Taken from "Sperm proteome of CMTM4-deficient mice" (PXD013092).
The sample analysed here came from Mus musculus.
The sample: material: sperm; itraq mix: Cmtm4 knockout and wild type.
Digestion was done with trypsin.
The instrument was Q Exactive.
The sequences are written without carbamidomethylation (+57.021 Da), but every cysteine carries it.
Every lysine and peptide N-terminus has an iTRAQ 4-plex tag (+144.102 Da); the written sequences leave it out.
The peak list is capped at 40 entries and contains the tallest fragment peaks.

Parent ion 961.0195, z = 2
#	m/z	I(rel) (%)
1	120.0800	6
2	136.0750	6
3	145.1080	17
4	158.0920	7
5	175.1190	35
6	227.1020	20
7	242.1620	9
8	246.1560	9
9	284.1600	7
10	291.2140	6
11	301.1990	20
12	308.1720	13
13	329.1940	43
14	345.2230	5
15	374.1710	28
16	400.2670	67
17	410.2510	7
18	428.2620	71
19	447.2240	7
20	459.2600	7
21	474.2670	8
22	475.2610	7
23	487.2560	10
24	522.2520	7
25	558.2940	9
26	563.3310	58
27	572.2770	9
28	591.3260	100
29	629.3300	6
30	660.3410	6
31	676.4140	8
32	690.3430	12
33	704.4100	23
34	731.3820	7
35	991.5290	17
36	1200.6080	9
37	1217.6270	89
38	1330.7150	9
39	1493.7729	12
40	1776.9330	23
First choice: PSVYIPEFIAANQTAR, confident
PTMs: only the fixed ones; Elemental formula: C85[13C]3H137N22[15N]O25; Calculated monoisotopic mass: 1920.0227 Da; Precursor mass error: +0.9 ppm; Matched intensity: 88%; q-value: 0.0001; From protein: Inositol-3-phosphate synthase 1 (Isyna1, Q9JHU9); Protein positions: 176-191; Measured neutral mass: 1920.024 Da
Annotated peaks:
* 120.0800 = immonium F
* 136.0750 = immonium Y
* 145.1080 = cleaved tag
* 158.0920 = y1-NH3
* 175.1190 = y1
* 227.1020 = PE internal
* 242.1620 = b1
* 246.1560 = y2
* 301.1990 = a2
* 329.1940 = b2
* 374.1710 = PEF internal
* 400.2670 = a3
* 410.2510 = b3-H2O
* 428.2620 = b3
* 475.2610 = y4
* 487.2560 = IPEF internal
* 558.2940 = PEFIA internal
* 563.3310 = a4
* 572.2770 = y5-NH3
* 591.3260 = b4
* 629.3300 = PEFIAA internal
* 660.3410 = y6
* 676.4140 = a5
* 704.4100 = b5
* 731.3820 = y7
* 991.5290 = y9
* 1200.6080 = y11-NH3
* 1217.6270 = y11
* 1330.7150 = y12
* 1493.7729 = y13